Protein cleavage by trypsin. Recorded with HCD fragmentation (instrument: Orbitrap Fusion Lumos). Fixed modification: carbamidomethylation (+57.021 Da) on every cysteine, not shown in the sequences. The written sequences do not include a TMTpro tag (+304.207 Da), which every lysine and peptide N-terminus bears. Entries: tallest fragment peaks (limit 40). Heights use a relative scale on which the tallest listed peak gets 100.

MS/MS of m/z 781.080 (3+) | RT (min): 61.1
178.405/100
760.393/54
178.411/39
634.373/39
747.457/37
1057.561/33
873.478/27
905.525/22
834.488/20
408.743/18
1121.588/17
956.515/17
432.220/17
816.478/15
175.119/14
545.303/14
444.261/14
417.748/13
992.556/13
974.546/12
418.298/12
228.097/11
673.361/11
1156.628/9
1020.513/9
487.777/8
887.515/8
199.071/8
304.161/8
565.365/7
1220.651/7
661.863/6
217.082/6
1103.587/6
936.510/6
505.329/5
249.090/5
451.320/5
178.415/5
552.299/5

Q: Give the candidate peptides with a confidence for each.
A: LSELSASEVTM[+15.9949]LSQLQER
Confidence: 0.99

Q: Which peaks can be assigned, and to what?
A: y1 175.119 | int SE-H2O 199.071 | int SE 217.082 | int TM[+15.9949] 249.090 | y2 304.161 | b1 418.298 | y3 432.220 | b2 505.329 | y4 545.303 | b3 634.373 | y5 673.361 | b4 747.457 | y6 760.393 | b5-H2O 816.478 | b5 834.488 | y7 873.478 | b6-H2O 887.515 | b6 905.525 | y8-CH4SO 956.515 | b7-H2O 974.546 | b7 992.556 | y8 1020.513 | y9-CH4SO 1057.561 | b8-H2O 1103.587 | y10-CH4SO 1156.628

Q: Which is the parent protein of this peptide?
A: Zinc finger protein GLI2 (GLI2, P10070), residues 788 to 805.